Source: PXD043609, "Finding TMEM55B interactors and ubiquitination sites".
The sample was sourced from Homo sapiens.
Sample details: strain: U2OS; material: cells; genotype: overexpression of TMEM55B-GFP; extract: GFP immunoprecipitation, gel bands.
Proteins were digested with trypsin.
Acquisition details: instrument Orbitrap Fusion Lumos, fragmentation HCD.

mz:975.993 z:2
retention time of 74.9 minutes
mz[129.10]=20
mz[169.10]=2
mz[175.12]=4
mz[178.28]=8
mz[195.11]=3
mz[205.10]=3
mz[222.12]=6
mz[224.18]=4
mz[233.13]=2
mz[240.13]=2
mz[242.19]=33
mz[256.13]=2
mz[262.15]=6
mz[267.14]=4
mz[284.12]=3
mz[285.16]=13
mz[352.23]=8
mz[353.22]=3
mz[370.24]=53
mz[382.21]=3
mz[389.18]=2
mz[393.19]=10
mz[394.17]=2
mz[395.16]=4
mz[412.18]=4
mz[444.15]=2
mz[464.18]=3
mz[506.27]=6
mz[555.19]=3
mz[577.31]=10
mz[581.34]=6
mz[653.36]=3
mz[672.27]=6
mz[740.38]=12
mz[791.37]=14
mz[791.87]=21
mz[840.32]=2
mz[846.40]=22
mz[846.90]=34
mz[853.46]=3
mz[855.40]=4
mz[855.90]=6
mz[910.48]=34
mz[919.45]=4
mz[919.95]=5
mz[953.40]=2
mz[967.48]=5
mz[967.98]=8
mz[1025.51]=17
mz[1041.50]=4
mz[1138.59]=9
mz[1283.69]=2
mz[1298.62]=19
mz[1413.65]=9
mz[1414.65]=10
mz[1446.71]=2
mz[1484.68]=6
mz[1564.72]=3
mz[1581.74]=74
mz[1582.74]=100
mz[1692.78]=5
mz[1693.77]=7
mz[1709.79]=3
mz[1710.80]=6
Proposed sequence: LKQPADC[Carbamidomethyl]LDGLYALMSR
ID confidence: near certain
Matched intensity: 86%
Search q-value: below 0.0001
Source protein: Tyrosine-protein kinase receptor UFO (AXL, P30530)
Position in protein: 768-784
Taxon: Homo sapiens
Precursor neutral mass: 1949.971 Da
Annotation:
mz,ion
1582.74,y14 isotope
1581.74,y14
370.24,b3
846.90,y15-18^2+ isotope
910.48,y8
242.19,b2
846.40,y15-18^2+
791.87,y14^2+ isotope
1298.62,y11
1025.51,y9
791.37,y14^2+
740.38,y6
393.19,y3
1414.65,y12 isotope
577.31,y5
1138.59,y10
1413.65,y12
352.23,b3-18
967.98,precursor-17^2+ isotope
1693.77,y15-17 isotope
855.90,y15^2+ isotope
1484.68,y13
262.15,y2
506.27,y4
672.27,internal PADC[Carbamidomethyl]LD
919.95,y16^2+ isotope
1692.78,y15-17
967.48,precursor-17^2+
412.18,internal QPAD
1041.50,b9
175.12,y1
919.45,y16^2+
224.18,b2-18
855.40,y15^2+
353.22,b3-17
1564.72,y14-17
284.12,internal PAD
853.46,y7
653.36,b6
1709.79,y15
169.10,internal PA
444.15,internal PADC[Carbamidomethyl]